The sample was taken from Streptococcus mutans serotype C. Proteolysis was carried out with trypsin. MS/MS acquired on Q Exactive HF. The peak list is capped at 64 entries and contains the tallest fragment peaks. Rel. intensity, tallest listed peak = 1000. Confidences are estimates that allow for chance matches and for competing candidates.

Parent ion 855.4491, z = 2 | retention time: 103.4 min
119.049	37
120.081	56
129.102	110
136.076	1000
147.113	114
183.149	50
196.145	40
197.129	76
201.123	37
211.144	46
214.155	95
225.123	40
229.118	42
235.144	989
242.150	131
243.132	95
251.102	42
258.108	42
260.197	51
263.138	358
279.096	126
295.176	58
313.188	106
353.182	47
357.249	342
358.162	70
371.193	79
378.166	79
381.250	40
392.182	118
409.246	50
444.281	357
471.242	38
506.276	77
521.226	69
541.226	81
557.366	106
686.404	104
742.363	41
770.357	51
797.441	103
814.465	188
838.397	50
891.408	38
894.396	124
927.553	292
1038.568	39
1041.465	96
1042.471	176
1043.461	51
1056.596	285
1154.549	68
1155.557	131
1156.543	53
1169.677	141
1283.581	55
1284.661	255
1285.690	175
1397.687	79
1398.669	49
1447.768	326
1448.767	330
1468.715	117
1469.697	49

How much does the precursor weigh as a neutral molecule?
Applying (m/z − 1.00728) × 2 yields 1708.884 Da.

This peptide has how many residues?
Residue count: 14.

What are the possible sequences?
YVYDLEIQELSPLK [90%]

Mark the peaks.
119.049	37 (?)
120.081	56 (?)
129.102	110 (y1-H2O)
136.076	1000 (immonium Y)
147.113	114 (y1)
183.149	50 (internal PL-CO)
196.145	40 (?)
197.129	76 (?)
201.123	37 (internal LS)
211.144	46 (internal PL)
214.155	95 (?)
225.123	40 (internal LE-H2O)
229.118	42 (internal DL)
235.144	989 (a2)
242.150	131 (?)
243.132	95 (internal LE)
251.102	42 (internal YD-CO)
258.108	42 (internal QE)
260.197	51 (y2)
263.138	358 (b2)
279.096	126 (internal YD)
295.176	58 (?)
313.188	106 (?)
353.182	47 (internal EIQ-H2O)
357.249	342 (y3)
358.162	70 (internal DLE)
371.193	79 (internal EIQ)
378.166	79 (internal VYD)
381.250	40 (?)
392.182	118 (internal YDL)
409.246	50 (?)
444.281	357 (y4)
471.242	38 (internal DLEI)
506.276	77 (?)
521.226	69 (internal YDLE)
541.226	81 (b4)
557.366	106 (y5)
686.404	104 (y6)
742.363	41 (?)
770.357	51 (?)
797.441	103 (y7-NH3)
814.465	188 (y7)
838.397	50 (?)
891.408	38 (?)
894.396	124 (?)
927.553	292 (y8)
1038.568	39 (?)
1041.465	96 (?)
1042.471	176 (?)
1043.461	51 (?)
1056.596	285 (y9)
1154.549	68 (?)
1155.557	131 (?)
1156.543	53 (?)
1169.677	141 (y10)
1283.581	55 (?)
1284.661	255 (?)
1285.690	175 (?)
1397.687	79 (?)
1398.669	49 (?)
1447.768	326 (y12)
1448.767	330 (y12 iso1)
1468.715	117 (?)
1469.697	49 (?)
Probably mixed in: QLAIELFGSEDSMIR (2+), giving b2 242.150, b3 313.188, y4 506.276, y8 894.396, y9 1041.465, y10 1154.549